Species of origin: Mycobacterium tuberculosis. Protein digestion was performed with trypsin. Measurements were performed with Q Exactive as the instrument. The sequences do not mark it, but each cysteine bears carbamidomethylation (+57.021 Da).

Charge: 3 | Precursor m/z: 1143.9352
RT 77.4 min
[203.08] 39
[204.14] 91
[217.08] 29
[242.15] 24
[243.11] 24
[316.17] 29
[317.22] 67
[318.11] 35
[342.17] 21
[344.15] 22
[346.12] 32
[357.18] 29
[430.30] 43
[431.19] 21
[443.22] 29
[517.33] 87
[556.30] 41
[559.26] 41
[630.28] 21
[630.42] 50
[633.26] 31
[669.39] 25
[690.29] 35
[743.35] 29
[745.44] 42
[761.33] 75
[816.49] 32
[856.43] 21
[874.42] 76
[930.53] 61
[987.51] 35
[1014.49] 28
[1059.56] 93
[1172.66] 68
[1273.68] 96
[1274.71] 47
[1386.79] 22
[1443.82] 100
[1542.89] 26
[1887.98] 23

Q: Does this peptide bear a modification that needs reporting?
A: No.

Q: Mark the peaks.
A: 204.14 = y2, 317.22 = y3, 430.30 = y4, 517.33 = y5, 630.42 = y6, 745.44 = y7, 816.49 = y8, 930.53 = y9, 1059.56 = y10, 1172.66 = y11, 1273.68 = y12, 1386.79 = y13, 1443.82 = y14, 1542.89 = y15, 1887.98 = y18, 203.08 = b2, 316.17 = b3, 559.26 = b5, 690.29 = b6, 761.33 = b7, 874.42 = b8, 987.51 = b9, 217.08 = internal SE, 242.15 = internal LQ, 243.11 = internal GGQ, 346.12 = internal SEE, 357.18 = internal LQD

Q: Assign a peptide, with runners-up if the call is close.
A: AMLQDMAILTGGQVISEEVGLTLENADLSLLGK
Est. probability: 0.99
Lower-ranked matches: -

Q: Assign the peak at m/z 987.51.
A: The ion observed at m/z 987.51 is b9. It represents the first 9 residues (AMLQDMAIL), charge 1+.

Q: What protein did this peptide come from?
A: Chaperonin GroEL 2 (groEL2, P9WPE7), residues 285 to 317.

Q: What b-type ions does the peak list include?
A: b2, b3, b5, b6, b7, b8 and b9.